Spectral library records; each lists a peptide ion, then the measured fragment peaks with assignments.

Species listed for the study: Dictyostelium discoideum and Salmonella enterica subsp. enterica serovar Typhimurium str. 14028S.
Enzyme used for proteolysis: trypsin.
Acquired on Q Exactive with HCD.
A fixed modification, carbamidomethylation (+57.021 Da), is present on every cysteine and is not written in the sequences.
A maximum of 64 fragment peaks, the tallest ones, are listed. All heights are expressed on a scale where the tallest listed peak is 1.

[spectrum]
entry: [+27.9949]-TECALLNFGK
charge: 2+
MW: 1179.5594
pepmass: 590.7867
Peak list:
mz=102.055 int=0.173 [a1]
mz=120.080 int=0.574 [imm. F]
mz=123.118 int=0.092
mz=129.102 int=0.458 [y1-H2O]
mz=130.049 int=0.098 [b1]
mz=130.086 int=0.116 [y1-NH3]
mz=133.043 int=0.650 [imm. C(cam)]
mz=136.075 int=0.663
mz=147.112 int=0.630 [y1]
mz=153.077 int=0.155
mz=173.127 int=0.132
mz=201.123 int=0.881
mz=203.101 int=0.118
mz=204.133 int=0.622 [y2]
mz=213.086 int=0.151
mz=214.081 int=0.118
mz=224.017 int=0.135
mz=229.117 int=0.151
mz=241.081 int=0.175 [b2-H2O]
mz=243.927 int=0.106
mz=244.164 int=0.175
mz=258.107 int=0.173
mz=259.092 int=0.152 [b2]
mz=276.119 int=0.140
mz=276.460 int=0.105
mz=328.113 int=1.000
mz=351.201 int=0.738 [y3]
mz=391.229 int=0.189
mz=399.148 int=0.797
mz=419.121 int=0.193 [b3]
mz=454.136 int=0.151
mz=460.215 int=0.220
mz=465.245 int=0.952 [y4]
mz=490.158 int=0.226 [b4]
mz=578.330 int=0.772 [y5]
mz=641.178 int=0.121
mz=691.410 int=0.828 [y6]
mz=752.399 int=0.152
mz=762.458 int=0.843
mz=762.565 int=0.172
mz=763.444 int=0.156
mz=823.732 int=0.129
mz=888.497 int=0.142
mz=913.781 int=0.121
mz=922.462 int=0.209
Posterior probability: 0.90

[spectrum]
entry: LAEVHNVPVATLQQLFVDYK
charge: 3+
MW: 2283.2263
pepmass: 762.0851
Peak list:
mz=101.071 int=0.129 [imm. Q]
mz=102.055 int=0.148 [imm. E]
mz=110.071 int=0.138 [imm. H]
mz=120.081 int=1.000 [imm. F]
mz=127.050 int=0.278
mz=129.102 int=0.727 [y1-H2O]
mz=130.086 int=0.302 [y1-NH3]
mz=136.075 int=0.556 [imm. Y]
mz=147.112 int=0.456 [y1]
mz=159.091 int=0.281
mz=169.133 int=0.268 [int(VP-CO)]
mz=171.149 int=0.093
mz=173.128 int=0.108
mz=175.119 int=0.393
mz=183.076 int=0.124
mz=185.128 int=0.119 [b2]
mz=187.143 int=0.147 [int(TL-CO)]
mz=197.127 int=0.261 [int(VP)]
mz=200.103 int=0.103
mz=215.138 int=0.123 [int(TL)]
mz=228.097 int=0.278
mz=233.163 int=0.323 [int(LF-CO)]
mz=242.148 int=0.158 [int(LQ)]
mz=244.092 int=0.144
mz=244.164 int=0.263
mz=245.123 int=0.160
mz=255.109 int=0.104
mz=261.158 int=0.148 [int(LF)]
mz=268.165 int=0.104 [int(PVA)]
mz=273.118 int=0.160
mz=310.175 int=0.712 [y2]
mz=353.181 int=0.116
mz=403.228 int=0.237
mz=425.202 int=0.490 [y3]
mz=430.736 int=0.097 [b8++]
mz=480.115 int=0.111
mz=489.188 int=0.156
mz=516.308 int=0.290
mz=524.272 int=0.258 [y4]
mz=550.298 int=0.095 [b5]
mz=664.337 int=0.145 [b6]
mz=671.332 int=0.241 [y5]
mz=735.408 int=0.094
mz=758.432 int=0.159
mz=784.410 int=0.340 [y6]
mz=785.423 int=0.103
mz=817.453 int=0.148
mz=874.473 int=0.150
mz=895.454 int=0.151 [y7-NH3]
mz=912.470 int=0.270 [y7]
mz=921.497 int=0.508 [b17-H2O++]
mz=922.485 int=0.130
mz=932.437 int=0.120
mz=959.522 int=0.338 [b9]
mz=965.994 int=0.099
mz=1022.521 int=0.143 [y8-H2O]
mz=1023.505 int=0.235 [y8-NH3]
mz=1030.553 int=0.113 [b10]
mz=1034.562 int=0.314
mz=1040.530 int=0.253 [y8]
mz=1113.589 int=0.095 [b11-H2O]
mz=1163.606 int=0.108
mz=1164.621 int=0.200
mz=1250.648 int=0.505
Posterior probability: 0.99